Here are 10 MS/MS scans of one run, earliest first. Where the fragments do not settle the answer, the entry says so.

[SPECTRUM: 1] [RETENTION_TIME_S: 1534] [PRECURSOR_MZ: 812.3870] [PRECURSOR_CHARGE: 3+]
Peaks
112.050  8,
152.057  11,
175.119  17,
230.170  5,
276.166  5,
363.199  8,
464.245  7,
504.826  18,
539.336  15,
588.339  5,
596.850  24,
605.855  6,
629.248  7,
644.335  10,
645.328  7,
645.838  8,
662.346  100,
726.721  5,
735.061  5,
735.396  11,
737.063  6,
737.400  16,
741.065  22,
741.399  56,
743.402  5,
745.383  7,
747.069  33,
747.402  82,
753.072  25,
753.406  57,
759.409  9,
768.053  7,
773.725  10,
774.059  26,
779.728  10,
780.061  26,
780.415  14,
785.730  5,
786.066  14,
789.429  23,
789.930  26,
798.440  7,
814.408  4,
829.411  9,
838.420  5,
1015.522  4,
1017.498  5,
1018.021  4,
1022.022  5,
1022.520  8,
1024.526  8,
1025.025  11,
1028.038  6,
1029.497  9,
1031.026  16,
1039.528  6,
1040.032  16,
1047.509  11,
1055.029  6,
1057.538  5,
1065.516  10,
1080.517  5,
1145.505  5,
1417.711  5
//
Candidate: [TMTpro]-K[TMTpro]RDS[Phospho]DAGSST[Phospho]PTTSTR - 0.90
Elemental formula: C80[13C]14H163N25[15N]4O41P2
Precursor error: +0.2 ppm
Intensity explained: 29%
Bond coverage: 7 of 15
Peak identities: 175.119 y1, 276.166 y2, 363.199 y3, 464.245 y4, 662.346 y6, 504.826 b3++, 645.838 b5++, 644.335 y6-H2O, 745.383 y7-H3PO4, 1047.509 y11-H3PO4, 539.336 b4-H3PO4++, 596.850 b5-H3PO4++, 838.420 b10-H3PO4++, 779.728 precursor-H3PO4+++, 780.061 precursor-H3PO4+++ M+1

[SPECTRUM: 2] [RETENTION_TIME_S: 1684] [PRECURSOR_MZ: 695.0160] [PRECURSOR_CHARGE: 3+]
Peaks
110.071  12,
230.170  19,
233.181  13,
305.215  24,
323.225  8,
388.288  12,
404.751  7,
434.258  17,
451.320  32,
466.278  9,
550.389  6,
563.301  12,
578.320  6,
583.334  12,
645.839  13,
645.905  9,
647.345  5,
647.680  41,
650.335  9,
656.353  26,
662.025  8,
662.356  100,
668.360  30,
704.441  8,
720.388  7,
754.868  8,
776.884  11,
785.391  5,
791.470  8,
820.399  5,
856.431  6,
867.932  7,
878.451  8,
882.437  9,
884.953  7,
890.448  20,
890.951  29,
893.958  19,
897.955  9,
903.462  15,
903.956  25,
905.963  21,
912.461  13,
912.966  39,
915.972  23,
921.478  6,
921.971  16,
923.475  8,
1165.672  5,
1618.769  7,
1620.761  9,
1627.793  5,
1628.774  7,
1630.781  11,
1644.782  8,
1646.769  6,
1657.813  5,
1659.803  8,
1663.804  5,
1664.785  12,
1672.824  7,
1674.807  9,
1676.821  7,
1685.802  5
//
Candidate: [TMTpro]-EESTS[Phospho]SGNVSNRK[TMTpro] - 0.70 or [TMTpro]-EEST[Phospho]SSGNVSNRK[TMTpro] - 0.25
Same sequence; the site is what is uncertain.
Peak identities (first sequence): 451.320 y1, 404.751 y4++, 1165.672 y8, 583.334 y8++, 434.258 b1, 563.301 b2, 650.335 b3, 704.441 y3-NH3, 791.470 y4-NH3, 820.399 b5-H3PO4, 662.356 precursor-H3PO4+++, 305.215 intact tag

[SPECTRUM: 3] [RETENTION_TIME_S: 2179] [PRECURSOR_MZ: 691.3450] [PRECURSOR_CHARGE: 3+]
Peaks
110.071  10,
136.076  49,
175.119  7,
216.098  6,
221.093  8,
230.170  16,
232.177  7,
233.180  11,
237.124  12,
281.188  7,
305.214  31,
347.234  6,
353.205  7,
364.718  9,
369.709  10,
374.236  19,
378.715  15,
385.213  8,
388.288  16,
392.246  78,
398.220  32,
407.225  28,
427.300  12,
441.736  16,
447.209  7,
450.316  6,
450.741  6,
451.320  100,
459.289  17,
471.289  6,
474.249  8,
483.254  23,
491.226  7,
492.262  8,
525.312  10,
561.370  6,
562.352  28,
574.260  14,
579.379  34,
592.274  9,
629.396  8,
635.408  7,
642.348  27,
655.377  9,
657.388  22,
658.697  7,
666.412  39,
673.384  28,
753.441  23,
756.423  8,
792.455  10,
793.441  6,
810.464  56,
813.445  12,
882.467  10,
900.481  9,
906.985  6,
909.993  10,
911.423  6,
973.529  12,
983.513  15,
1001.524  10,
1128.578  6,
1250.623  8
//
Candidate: [TMTpro]-SPPST[Phospho]GSTYGSSQK[TMTpro] - 0.80 or [TMTpro]-SPPS[Phospho]TGSTYGSSQK[TMTpro] - 0.15
Same sequence; the site is what is uncertain.
Peak identities (first sequence): 451.320 y1, 579.379 y2, 666.412 y3, 753.441 y4, 810.464 y5, 973.529 y6, 392.246 b1, 673.384 b4, 911.423 b6, 561.370 y2-H2O, 562.352 y2-NH3, 792.455 y5-H2O, 793.441 y5-NH3, 471.289 b2-H2O, 655.377 b4-H2O, 756.423 b5-H3PO4, 813.445 b6-H3PO4, 900.481 b7-H3PO4, 1001.524 b8-H3PO4, 216.098 SQ internal, 221.093 YG internal, 136.076 immonium Y, 305.214 intact tag

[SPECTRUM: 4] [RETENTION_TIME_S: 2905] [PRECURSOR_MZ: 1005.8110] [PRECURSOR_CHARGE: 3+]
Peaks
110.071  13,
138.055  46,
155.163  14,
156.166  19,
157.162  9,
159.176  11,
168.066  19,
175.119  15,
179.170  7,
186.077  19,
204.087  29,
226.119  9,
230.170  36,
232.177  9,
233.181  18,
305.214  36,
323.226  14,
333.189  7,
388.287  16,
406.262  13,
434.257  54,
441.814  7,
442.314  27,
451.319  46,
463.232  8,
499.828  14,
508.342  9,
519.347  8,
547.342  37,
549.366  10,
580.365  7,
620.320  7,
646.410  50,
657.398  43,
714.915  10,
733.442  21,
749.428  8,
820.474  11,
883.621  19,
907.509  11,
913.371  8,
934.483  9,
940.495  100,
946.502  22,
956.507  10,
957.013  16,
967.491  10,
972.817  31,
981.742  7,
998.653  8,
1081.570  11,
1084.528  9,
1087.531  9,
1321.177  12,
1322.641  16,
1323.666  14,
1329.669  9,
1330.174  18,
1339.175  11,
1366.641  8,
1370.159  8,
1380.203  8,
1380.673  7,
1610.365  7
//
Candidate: [TMTpro]-ELVSSSSSGS[Phospho]DS[Phospho]DSEVDK[TMTpro]K[TMTpro] - 0.65 or [TMTpro]-ELVSSSS[Phospho]SGSDS[Phospho]DSEVDK[TMTpro]K[TMTpro] - 0.15 or [TMTpro]-ELVSSSSS[Phospho]GSDS[Phospho]DSEVDK[TMTpro]K[TMTpro] - 0.10
Same sequence; the site is what is uncertain.
Peak identities (first sequence): 451.319 y1, 883.621 y2, 442.314 y2++, 998.653 y3, 499.828 y3++, 549.366 y4++, 657.398 y6++, 714.915 y7++, 434.257 b1, 547.342 b2, 646.410 b3, 733.442 b4, 820.474 b5, 907.509 b6, 1081.570 b8, 749.428 y8-H3PO4++, 1322.641 b11-H3PO4, 406.262 a1, 519.347 a2, 305.214 intact tag

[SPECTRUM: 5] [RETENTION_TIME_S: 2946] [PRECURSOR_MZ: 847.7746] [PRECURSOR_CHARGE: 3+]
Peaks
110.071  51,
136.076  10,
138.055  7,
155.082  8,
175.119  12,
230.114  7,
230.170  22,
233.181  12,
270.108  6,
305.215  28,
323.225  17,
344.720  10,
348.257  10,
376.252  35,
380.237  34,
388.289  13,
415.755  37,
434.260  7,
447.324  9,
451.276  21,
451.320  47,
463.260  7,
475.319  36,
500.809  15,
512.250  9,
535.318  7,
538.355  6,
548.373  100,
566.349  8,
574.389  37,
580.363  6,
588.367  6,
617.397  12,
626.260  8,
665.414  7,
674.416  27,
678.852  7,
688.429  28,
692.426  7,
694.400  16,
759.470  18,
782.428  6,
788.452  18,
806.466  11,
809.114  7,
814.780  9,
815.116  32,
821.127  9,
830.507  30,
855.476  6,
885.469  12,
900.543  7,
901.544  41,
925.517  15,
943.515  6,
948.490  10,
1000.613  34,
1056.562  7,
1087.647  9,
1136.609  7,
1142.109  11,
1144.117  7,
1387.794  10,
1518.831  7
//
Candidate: [TMTpro]-AVVGGAAAVSTQAMHNGS[Phospho]PK[TMTpro] - 0.99
Elemental formula: C93[13C]14H180N27[15N]4O35PS
Precursor error: -1.9 ppm
Intensity explained: 64%
Bond coverage: 14 of 19
Peak identities: 451.320 y1, 548.373 y2, 512.250 y6++, 376.252 b1, 475.319 b2, 574.389 b3, 688.429 b5, 759.470 b6, 830.507 b7, 901.544 b8, 1000.613 b9, 1087.647 b10, 1387.794 b13, 1518.831 b14, 885.469 b16++, 617.397 y3-H3PO4, 674.416 y4-H3PO4, 788.452 y5-H3PO4, 925.517 y6-H3PO4, 463.260 y6-H3PO4++, 1056.562 y7-H3PO4, 678.852 y10-H3PO4++, 948.490 b18-H3PO4++, 348.257 a1, 447.324 a2, 815.116 precursor-H3PO4+++, 230.114 TQ internal, 110.071 immonium H, 305.215 intact tag

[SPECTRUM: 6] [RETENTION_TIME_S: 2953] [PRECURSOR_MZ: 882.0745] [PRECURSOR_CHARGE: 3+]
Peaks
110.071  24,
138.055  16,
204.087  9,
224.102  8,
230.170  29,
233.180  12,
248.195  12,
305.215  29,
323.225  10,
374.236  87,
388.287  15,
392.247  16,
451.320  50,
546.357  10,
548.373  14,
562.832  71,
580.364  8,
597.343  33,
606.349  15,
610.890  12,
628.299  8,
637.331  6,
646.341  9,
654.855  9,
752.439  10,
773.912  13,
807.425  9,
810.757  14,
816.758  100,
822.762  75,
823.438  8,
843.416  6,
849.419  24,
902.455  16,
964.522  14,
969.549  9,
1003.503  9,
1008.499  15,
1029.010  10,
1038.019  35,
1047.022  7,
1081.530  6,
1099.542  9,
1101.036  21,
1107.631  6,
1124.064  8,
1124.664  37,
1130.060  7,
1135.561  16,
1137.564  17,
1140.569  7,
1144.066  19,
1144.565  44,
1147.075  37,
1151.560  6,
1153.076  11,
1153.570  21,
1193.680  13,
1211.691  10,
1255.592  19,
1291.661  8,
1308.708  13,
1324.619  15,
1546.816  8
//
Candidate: [TMTpro]-S[Phospho]PSSQETHDS[Phospho]PFC[Carbamidomethyl]LRK[TMTpro] - 0.80 or [TMTpro]-SPS[Phospho]SQETHDS[Phospho]PFC[Carbamidomethyl]LRK[TMTpro] - 0.05
Same sequence; the site is what is uncertain.
Peak identities (first sequence): 451.320 y1, 1124.664 y6, 562.832 y6++, 1291.661 y7, 646.341 y7++, 1107.631 y6-NH3, 1193.680 y7-H3PO4, 597.343 y7-H3PO4++, 637.331 y7-H2O++, 1308.708 y8-H3PO4, 654.855 y8-H3PO4++, 1546.816 y10-H3PO4, 773.912 y10-H3PO4++, 1038.019 y15-H3PO4++, 902.455 b6-H3PO4, 1003.503 b7-H3PO4, 1140.569 b8-H3PO4, 1255.592 b9-H3PO4, 628.299 a3, 849.419 precursor-H3PO4+++, 110.071 immonium H, 305.215 intact tag

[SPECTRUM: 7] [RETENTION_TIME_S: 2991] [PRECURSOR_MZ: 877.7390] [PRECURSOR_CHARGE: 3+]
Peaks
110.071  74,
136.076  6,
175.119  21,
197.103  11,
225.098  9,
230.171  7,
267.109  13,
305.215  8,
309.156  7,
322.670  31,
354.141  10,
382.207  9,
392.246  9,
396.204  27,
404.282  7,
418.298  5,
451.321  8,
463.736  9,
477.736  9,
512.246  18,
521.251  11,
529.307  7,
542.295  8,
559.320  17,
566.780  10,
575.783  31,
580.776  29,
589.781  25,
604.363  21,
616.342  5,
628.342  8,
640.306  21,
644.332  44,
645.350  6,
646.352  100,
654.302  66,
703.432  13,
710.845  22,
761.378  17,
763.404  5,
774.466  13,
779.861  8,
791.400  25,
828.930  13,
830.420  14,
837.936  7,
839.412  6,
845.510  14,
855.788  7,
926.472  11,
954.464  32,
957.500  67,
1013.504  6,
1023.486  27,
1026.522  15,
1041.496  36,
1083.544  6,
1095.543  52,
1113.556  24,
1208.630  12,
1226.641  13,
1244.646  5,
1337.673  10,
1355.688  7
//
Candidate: [TMTpro]-SHDFYSHELSS[Phospho]PVDSPSSLR - 0.98
Elemental formula: C105[13C]7H169N28[15N]2O41P
Precursor error: -0.9 ppm
Intensity explained: 73%
Bond coverage: 14 of 19
Peak identities: 175.119 y1, 559.320 y5, 646.352 y6, 761.378 y7, 957.500 y9, 392.246 b1, 529.307 b2, 644.332 b3, 322.670 b3++, 791.400 b4, 396.204 b4++, 954.464 b5, 477.736 b5++, 1041.496 b6, 521.251 b6++, 589.781 b7++, 654.302 b8++, 710.845 b9++, 542.295 y5-NH3, 628.342 y6-H2O, 1026.522 y10-H3PO4, 1113.556 y11-H3PO4, 1226.641 y12-H3PO4, 1355.688 y13-H3PO4, 1023.486 b6-H2O, 512.246 b6-H2O++, 580.776 b7-H2O++, 616.342 a3, 763.404 a4, 926.472 a5, 1013.504 a6, 197.103 SH-CO internal, 225.098 SH internal, 267.109 HE internal, 354.141 SHE internal, 110.071 immonium H, 136.076 immonium Y, 305.215 intact tag

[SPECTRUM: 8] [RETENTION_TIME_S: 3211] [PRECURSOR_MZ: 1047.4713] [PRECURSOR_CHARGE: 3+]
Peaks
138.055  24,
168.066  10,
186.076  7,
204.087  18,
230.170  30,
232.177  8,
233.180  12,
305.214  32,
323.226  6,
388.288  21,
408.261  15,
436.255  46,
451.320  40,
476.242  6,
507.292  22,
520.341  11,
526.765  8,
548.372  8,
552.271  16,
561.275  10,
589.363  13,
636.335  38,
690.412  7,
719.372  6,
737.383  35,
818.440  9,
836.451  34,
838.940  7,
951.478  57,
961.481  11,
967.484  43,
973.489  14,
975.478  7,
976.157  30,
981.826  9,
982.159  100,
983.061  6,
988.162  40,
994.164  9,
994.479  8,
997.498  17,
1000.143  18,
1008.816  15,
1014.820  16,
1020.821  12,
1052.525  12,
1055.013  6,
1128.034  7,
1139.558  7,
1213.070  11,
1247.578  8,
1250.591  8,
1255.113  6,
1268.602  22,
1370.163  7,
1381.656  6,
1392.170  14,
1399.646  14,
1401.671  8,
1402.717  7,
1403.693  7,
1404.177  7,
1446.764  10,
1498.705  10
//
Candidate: [TMTpro]-MAETVDTSEMVNGATEQRTS[Phospho]S[Phospho]K[TMTpro] - 0.40 or [TMTpro]-MAETVDTSEMVNGATEQRT[Phospho]SS[Phospho]K[TMTpro] - 0.30 or [TMTpro]-MAETVDTSEMVNGAT[Phospho]EQRTSS[Phospho]K[TMTpro] - 0.15
Same sequence; the site is what is uncertain.
Peak identities (first sequence): 451.320 y1, 436.255 b1, 507.292 b2, 636.335 b3, 737.383 b4, 836.451 b5, 951.478 b6, 1052.525 b7, 1139.558 b8, 1268.602 b9, 1399.646 b10, 1498.705 b11, 1128.034 b18++, 520.341 y2-H3PO4, 719.372 b4-H2O, 818.440 b5-H2O, 1250.591 b9-H2O, 1213.070 b20-H3PO4++, 408.261 a1, 1014.820 precursor-H3PO4+++, 305.214 intact tag

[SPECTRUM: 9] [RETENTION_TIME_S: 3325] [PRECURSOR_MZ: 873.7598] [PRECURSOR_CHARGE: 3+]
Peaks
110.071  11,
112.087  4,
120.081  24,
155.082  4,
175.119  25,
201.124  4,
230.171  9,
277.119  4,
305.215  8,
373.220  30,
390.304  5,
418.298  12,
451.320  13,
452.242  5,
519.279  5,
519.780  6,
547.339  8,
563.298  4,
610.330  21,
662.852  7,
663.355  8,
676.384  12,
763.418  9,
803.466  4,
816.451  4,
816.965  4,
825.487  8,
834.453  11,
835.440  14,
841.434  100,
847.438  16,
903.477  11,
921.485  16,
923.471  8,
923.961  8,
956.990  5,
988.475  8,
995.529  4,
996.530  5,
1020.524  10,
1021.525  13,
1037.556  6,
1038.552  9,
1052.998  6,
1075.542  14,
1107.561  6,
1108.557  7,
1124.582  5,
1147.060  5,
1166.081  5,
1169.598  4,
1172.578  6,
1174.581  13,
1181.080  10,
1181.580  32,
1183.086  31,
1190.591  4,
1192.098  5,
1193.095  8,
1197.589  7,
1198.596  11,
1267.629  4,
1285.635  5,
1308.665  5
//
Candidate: [TMTpro]-LEESASFESLSPSSRPAS[Phospho]PTR - 0.95
Elemental formula: C102[13C]7H177N28[15N]2O42P
Precursor error: +1.0 ppm
Intensity explained: 35%
Bond coverage: 9 of 20
Peak identities: 175.119 y1, 373.220 y3, 418.298 b1, 547.339 b2, 676.384 b3, 763.418 b4, 834.453 b5, 921.485 b6, 1197.589 b8, 610.330 y6-H3PO4, 1037.556 y10-H3PO4, 519.279 y10-H3PO4++, 1124.582 y11-H3PO4, 662.852 y13-H3PO4++, 903.477 b6-H2O, 390.304 a1, 1169.598 a8, 112.087 immonium R-NH3, 120.081 immonium F, 305.215 intact tag, 519.780 y10-H3PO4++ M+1, 663.355 y13-H3PO4++ M+1

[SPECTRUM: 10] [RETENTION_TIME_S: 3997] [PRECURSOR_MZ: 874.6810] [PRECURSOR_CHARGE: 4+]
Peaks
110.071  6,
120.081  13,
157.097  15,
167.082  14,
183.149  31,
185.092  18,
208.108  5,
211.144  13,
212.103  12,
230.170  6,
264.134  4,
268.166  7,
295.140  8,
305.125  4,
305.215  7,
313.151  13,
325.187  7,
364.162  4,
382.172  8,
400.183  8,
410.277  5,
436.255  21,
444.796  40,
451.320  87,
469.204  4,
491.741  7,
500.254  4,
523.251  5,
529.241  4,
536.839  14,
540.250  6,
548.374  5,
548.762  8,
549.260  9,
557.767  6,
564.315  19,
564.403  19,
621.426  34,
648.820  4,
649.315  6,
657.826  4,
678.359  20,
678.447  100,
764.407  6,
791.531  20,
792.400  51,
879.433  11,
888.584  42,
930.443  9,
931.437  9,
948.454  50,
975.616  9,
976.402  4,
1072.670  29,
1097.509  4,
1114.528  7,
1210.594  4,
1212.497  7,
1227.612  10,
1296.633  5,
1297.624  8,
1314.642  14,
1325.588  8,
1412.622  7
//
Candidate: [TMTpro]-MQNNSS[Phospho]PSISPNTSFTSDGSPSPLGGIK[TMTpro] - 0.95
Elemental formula: C133[13C]14H238N35[15N]4O54PS
Precursor error: +1.8 ppm
Intensity explained: 80%
Bond coverage: 13 of 27
Peak identities: 451.320 y1, 564.403 y2, 621.426 y3, 678.447 y4, 791.531 y5, 888.584 y6, 444.796 y6++, 975.616 y7, 1072.670 y8, 536.839 y8++, 436.255 b1, 564.315 b2, 678.359 b3, 792.400 b4, 879.433 b5, 948.454 b6-H3PO4, 1212.497 b8-H2O, 1325.588 b9-H2O, 1412.622 b10-H2O, 764.407 a4, 157.097 PS-CO internal, 167.082 PS-H2O internal, 183.149 PL-CO internal, 185.092 PS internal, 211.144 PL internal, 212.103 PN internal, 268.166 PLG internal, 295.140 PNT-H2O internal, 313.151 PNT internal, 325.187 PLGG internal, 400.183 SPNT internal, 120.081 immonium F, 305.215 intact tag

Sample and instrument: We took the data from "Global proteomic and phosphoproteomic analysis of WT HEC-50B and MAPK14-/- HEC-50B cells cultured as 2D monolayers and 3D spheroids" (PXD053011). This one is from Homo sapiens. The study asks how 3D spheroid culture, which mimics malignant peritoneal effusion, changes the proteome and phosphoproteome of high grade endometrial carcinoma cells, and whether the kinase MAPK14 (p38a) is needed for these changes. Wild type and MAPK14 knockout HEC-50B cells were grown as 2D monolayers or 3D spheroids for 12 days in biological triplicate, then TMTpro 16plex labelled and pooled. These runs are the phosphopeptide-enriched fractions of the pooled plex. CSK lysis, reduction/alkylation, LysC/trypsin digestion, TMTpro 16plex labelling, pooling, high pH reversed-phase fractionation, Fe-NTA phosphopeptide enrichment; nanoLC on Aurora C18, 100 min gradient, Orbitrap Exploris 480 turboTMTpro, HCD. Recorded for this sample: strain: HEC-50B; material: cells; time: 12 days culture; extract: phosphopeptides (Fe-NTA enrichment); mixed conditions: wild type and MAPK14 knockout, 2D monolayer and 3D spheroid; fraction: 2. The proteins underwent trypsin digestion. Peptides were fragmented with HCD and the spectra were recorded on Orbitrap Exploris 480.